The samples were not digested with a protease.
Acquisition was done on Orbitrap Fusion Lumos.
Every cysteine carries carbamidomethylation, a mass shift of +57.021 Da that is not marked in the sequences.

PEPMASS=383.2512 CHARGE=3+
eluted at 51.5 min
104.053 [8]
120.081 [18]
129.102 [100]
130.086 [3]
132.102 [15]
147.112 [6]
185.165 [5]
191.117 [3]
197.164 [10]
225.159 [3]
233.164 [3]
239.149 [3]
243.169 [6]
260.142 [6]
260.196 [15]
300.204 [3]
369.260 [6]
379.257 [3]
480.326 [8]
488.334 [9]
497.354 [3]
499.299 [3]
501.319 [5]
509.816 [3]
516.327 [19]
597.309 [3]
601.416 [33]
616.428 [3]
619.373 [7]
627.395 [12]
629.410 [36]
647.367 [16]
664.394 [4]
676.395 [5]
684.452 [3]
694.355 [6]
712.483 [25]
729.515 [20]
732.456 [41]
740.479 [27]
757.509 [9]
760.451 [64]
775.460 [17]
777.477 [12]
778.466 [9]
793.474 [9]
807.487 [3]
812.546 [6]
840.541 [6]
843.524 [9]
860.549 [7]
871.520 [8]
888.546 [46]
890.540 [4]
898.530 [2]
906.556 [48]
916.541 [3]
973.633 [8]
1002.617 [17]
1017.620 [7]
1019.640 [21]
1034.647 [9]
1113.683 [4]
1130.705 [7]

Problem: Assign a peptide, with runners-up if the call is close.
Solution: KLVRFLMKL (99%)

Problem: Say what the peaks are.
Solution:
104.053: imm M
120.081: imm F
132.102: y1
225.159: b2-NH3
243.169: y2-NH3
260.196: y2
369.260: internal-LVR
379.257: b6++
480.326: b4-NH3
497.354: b4
516.327: internal-LVRF
627.395: b5-NH3
729.515: a6
740.479: b6-NH3
757.509: b6
807.487: y6
860.549: a7
871.520: b7-NH3
888.546: b7
906.556: y7
1002.617: y8-NH3
1019.640: y8

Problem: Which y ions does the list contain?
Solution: y1, y2, y6, y7 and y8.

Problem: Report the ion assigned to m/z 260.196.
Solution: m/z 260.196 is y2: the last 2 residues (KL), charge 1+.

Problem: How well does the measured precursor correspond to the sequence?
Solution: From the calculated m/z, 383.2510, an error of +0.6 ppm follows.

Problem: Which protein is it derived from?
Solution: Small nuclear ribonucleoprotein Sm D1 (SNRPD1, P62314, Homo sapiens), residues 2 to 10.